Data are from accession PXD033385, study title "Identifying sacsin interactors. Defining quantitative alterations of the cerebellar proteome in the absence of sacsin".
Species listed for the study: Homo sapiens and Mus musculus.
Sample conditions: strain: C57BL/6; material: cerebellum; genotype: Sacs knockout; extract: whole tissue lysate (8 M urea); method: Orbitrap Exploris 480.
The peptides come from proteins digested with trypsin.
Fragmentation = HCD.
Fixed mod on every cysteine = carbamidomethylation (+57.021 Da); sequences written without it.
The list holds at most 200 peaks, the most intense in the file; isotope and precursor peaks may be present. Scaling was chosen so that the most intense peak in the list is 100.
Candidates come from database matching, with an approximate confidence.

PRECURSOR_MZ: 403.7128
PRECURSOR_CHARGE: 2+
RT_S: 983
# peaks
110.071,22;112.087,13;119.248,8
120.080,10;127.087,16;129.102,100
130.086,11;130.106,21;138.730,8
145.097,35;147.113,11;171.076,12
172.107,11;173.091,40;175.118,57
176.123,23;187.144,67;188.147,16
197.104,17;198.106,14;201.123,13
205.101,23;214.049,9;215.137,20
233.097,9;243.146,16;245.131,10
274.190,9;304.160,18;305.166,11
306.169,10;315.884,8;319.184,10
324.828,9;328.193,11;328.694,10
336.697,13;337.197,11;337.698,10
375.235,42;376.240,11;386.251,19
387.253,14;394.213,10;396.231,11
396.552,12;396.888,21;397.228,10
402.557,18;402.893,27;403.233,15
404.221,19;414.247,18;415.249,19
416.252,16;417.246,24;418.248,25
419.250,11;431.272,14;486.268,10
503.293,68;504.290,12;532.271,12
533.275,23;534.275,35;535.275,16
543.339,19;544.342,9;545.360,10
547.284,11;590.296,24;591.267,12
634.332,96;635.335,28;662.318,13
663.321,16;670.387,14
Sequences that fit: {"ATMQTVR": "98%"}
Chemical formula: C32H59N11O11S; Bond coverage: 5 of 6
Peak labels: y1 +R = 175.118, y2 +V = 274.190, y3 +T = 375.235, y4 +Q = 503.293, y5 +M = 634.332, b2 +AT = 173.091, y4-NH3 = 486.268, y4-H2O²⁺ = 243.146, a2 = 145.097, R-NH3 immonium = 112.087, y3 iso1 = 376.240, y5 iso1 = 635.335